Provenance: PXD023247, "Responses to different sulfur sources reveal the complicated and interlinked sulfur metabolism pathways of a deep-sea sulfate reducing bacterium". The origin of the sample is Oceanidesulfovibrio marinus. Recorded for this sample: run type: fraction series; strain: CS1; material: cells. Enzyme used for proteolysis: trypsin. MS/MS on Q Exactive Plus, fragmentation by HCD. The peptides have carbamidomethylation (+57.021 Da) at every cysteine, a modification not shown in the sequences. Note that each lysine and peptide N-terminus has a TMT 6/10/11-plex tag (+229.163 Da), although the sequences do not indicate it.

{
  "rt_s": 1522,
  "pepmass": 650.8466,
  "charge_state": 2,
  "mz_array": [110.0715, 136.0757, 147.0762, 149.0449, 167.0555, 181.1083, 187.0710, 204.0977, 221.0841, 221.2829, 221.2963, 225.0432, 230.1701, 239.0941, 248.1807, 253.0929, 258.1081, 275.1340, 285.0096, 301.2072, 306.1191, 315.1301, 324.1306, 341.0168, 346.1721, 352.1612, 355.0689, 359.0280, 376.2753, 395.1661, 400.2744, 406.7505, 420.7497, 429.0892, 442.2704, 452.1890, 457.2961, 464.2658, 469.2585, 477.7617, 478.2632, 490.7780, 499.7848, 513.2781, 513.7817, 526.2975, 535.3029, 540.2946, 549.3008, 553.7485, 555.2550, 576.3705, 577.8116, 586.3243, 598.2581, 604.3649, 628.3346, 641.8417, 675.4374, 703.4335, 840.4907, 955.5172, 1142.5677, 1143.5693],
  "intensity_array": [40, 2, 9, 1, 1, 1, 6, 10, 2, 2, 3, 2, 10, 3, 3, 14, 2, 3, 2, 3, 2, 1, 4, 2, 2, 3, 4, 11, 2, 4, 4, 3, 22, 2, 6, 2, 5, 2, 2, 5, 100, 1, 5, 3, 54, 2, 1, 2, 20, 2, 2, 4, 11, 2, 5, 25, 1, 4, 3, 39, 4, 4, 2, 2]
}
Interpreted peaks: imm. H at 110.0715, y1+ at 147.0762, y2-NH3+ at 187.0710, y2+ at 204.0977, whole tag at 230.1701, internal HD at 253.0929, y3-NH3+ at 258.1081, y3+ at 275.1340, b1+ at 301.2072, internal DAAG at 315.1301, internal HDA at 324.1306, y4+ at 346.1721, internal VHD at 352.1612, internal HDAA at 395.1661, b2+ at 400.2744, b6++ at 420.7497, b3+ at 457.2961, b7-H2O++ at 469.2585, b7++ at 478.2632, b8++ at 513.7817, b9-H2O++ at 540.2946, b9++ at 549.3008, a4+ at 576.3705, b10++ at 577.8116, y6+ at 598.2581, b4+ at 604.3649, prec-H2O++ at 641.8417, a5+ at 675.4374, b5+ at 703.4335, b6+ at 840.4907, b7+ at 955.5172
Suggested sequence: AVGFVHDAAGQ
How sure: 99%
Lower-ranked matches: none
Mods: only the fixed ones
Mass error: +0.9 ppm
Matched intensity: 83%
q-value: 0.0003
Cleavage: one end was not made by the enzyme
Order not shown by the fragments: none